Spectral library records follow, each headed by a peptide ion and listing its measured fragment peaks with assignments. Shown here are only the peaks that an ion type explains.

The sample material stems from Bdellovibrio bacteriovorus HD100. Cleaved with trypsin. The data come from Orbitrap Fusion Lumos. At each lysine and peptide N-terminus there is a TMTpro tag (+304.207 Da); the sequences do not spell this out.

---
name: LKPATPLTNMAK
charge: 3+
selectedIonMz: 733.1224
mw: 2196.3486
mass: [305.214, 390.304, 418.299, 425.803, 451.319, 509.846, 522.357, 560.372, 653.398, 665.436, 767.438, 772.987, 850.602, 868.482, 890.533, 1078.623, 1347.759]
rel: [22, 6, 25, 20, 100, 13, 26, 36, 9, 19, 11, 18, 10, 14, 8, 19, 10]
ion: ["tag ion", "a(1)+", "b(1)+", "b(2)++", "y(1)+", "b(4)++", "y(2)+", "b(5)++", "y(3)+", "b(7)++", "y(4)+", "b(9)++", "b(2)+", "y(5)+", "y(11)++", "y(7)+", "y(10)+"]
Confidence: 99%